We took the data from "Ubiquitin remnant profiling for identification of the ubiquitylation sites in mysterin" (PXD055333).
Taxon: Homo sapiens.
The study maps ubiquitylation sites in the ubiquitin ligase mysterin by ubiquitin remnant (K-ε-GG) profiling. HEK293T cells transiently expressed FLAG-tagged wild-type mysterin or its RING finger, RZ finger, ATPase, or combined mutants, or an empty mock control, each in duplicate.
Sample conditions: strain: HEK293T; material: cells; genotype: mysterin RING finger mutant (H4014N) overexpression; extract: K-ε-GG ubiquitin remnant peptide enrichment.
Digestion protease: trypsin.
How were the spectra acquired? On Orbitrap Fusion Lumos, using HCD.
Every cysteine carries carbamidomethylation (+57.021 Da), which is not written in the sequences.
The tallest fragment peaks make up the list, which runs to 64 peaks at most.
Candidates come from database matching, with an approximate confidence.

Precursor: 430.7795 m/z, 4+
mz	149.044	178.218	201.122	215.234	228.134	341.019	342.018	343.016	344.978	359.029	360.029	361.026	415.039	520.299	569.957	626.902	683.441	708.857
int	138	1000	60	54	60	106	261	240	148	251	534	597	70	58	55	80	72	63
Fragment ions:
| m/z | ion |
|---|---|
| 626.902 | y10++ |
| 683.441 | y11++ |
Best hit: GAIILAK(gg)LSIVPVRR 60%; or something unlisted 40%
Measured neutral mass: 1719.089 Da